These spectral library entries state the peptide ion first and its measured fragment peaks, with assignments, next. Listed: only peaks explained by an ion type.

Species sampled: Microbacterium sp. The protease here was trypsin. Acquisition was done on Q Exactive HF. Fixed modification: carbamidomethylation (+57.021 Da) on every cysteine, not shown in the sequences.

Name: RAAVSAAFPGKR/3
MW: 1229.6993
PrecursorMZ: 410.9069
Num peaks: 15
120.081 100 Imm-F
175.119 28 y1
229.148 22 y4++
360.237 14 y3
398.254 5 b4
440.262 4 y4-NH3
457.288 76 y4
467.273 6 b5-H2O
485.283 5 b5
528.327 14 a6
556.320 27 b6
599.364 16 a7
604.359 17 y5
627.357 41 b7
746.431 4 y7
Match probability: 99%